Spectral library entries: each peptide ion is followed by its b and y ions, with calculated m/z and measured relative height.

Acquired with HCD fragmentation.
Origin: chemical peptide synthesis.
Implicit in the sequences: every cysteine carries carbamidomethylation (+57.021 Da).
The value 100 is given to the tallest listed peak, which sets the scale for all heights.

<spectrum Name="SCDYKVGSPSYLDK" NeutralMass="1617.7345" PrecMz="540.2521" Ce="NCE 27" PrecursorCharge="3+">
<masses>147.113 248.070 262.140 327.631 361.690 363.097 375.224 377.165 405.206 405.676 449.192 497.719 526.160 538.287 547.298 625.319 628.830 654.255 686.343 722.372 753.324 766.359 809.404 810.345 866.425 897.377 965.494 994.430 1081.462 1093.589</masses>
<heights>11 33 6 1 54 14 7 2 6 2 3 2 8 10 16 16 29 3 100 47 4 21 11 7 36 11 22 1 1 2</heights>
<ann>"y1" "b2" "y2" "b5^2" "y6^2" "b3" "y3" "b6^2" "y7^2" "b7^2" "b8^2" "b9^2" "b4" "y4" "y10^2" "y5" "y11^2" "b5" "y12^2" "y6" "b6" "y13^2" "y7" "b7" "y8" "b8" "y9" "b9" "b10" "y10"</ann>
</spectrum>

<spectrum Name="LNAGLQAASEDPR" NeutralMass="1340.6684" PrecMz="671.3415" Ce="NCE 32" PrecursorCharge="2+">
<masses>175.119 228.134 272.172 299.171 337.659 356.193 387.199 437.207 469.277 493.749 516.241 522.259 557.778 597.336 603.273 614.799 668.373 674.310 739.410 745.348 873.406 986.490 1043.512 1070.511 1114.549 1228.592</masses>
<heights>3 15 100 5 1 8 1 1 2 1 1 1 1 1 5 1 1 8 1 12 11 2 6 1 4 1</heights>
<ann>"y1" "b2" "y2" "b3" "y6^2" "b4" "y3" "y8^2" "b5" "y9^2" "y4" "y10^2" "y11^2" "b6" "y5" "y12^2" "b7" "y6" "b8" "y7" "y8" "y9" "y10" "b11" "y11" "y12"</ann>
</spectrum>

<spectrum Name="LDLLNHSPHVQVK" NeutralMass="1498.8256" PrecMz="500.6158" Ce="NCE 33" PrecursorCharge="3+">
<masses>147.113 229.118 246.181 342.202 354.214 374.240 397.730 466.259 473.308 514.270 523.281 563.804 579.823 610.367 636.365 693.878 707.420 794.452 931.511 1027.532 1045.554</masses>
<heights>59 85 16 29 9 20 7 35 13 28 57 10 51 5 60 100 40 28 9 7 7</heights>
<ann>"y1" "b2" "y2" "b3" "y6^2" "y3" "y7^2" "y8^2" "y4" "b9^2" "y9^2" "b10^2" "y10^2" "y5" "y11^2" "y12^2" "y6" "y7" "y8" "b9" "y9"</ann>
</spectrum>

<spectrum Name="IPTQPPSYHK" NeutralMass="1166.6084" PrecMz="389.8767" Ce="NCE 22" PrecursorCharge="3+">
<masses>147.113 211.144 224.121 284.172 312.192 316.164 364.690 428.719 440.250 447.235 479.243 527.769 534.267 537.303 631.320 728.373 856.431 957.479</masses>
<heights>2 2 1 2 1 1 7 2 5 2 6 100 5 2 7 31 3 2</heights>
<ann>"y1" "b2" "y3^2" "y2" "b3" "y5^2" "y6^2" "y7^2" "b4" "y3" "y8^2" "y9^2" "y4" "b5" "y5" "y6" "y7" "y8"</ann>
</spectrum>

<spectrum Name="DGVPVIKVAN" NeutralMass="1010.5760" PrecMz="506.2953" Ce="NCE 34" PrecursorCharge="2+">
<masses>133.061 173.056 204.098 272.124 303.166 369.177 370.737 420.271 431.261 468.245 544.345 581.329 643.414 740.466 808.493 879.530</masses>
<heights>16 8 2 10 2 1 100 1 11 1 31 1 9 24 1 1</heights>
<ann>"y1" "b2" "y2" "b3" "y3" "b4" "y7^2" "y8^2" "y4" "b5" "y5" "b6" "y6" "y7" "b8" "b9"</ann>
</spectrum>

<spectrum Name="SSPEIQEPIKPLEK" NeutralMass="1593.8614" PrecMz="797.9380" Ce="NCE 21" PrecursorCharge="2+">
<masses>147.113 276.155 401.167 486.292 514.251 597.858 614.387 642.309 710.906 754.422 771.352 824.524 953.567 981.489 1081.625 1109.584 1194.709 1319.721 1323.752 1420.805 1448.763</masses>
<heights>4 2 5 12 5 7 4 4 100 4 11 22 12 4 14 7 4 4 2 3 5</heights>
<ann>"y1" "y2" "b4" "y4" "b5" "y10^2" "y5" "b6" "y12^2" "y13^2" "b7" "y7" "y8" "b9" "y9" "b10" "y10" "b12" "y11" "y12" "b13"</ann>
</spectrum>

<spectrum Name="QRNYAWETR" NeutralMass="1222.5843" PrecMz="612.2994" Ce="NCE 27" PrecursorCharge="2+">
<masses>175.119 276.167 285.167 399.210 405.209 525.244 591.289 633.310 662.326 819.390 825.389 939.432 948.432 1049.480</masses>
<heights>20 100 7 3 4 5 15 7 6 13 4 15 72 10</heights>
<ann>"y1" "y2" "b2" "b3" "y3" "b8^2" "y4" "b5" "y5" "b6" "y6" "y7" "b7" "b8"</ann>
</spectrum>

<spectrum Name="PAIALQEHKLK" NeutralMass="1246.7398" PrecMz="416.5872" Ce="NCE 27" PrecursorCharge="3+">
<masses>147.113 169.097 260.197 263.179 282.181 327.700 353.218 388.292 391.730 448.272 466.302 483.790 494.782 525.351 540.332 551.324 575.851 594.361 654.393 723.404 782.452 895.536 966.573</masses>
<heights>18 65 13 12 20 2 35 14 5 31 14 71 8 28 88 6 100 3 30 2 26 21 30</heights>
<ann>"y1" "b2" "y2" "y4^2" "b3" "y5^2" "b4" "y3" "y6^2" "y7^2" "b5" "y8^2" "b9^2" "y4" "y9^2" "b10^2" "y10^2" "b6" "y5" "b7" "y6" "y7" "y8"</ann>
</spectrum>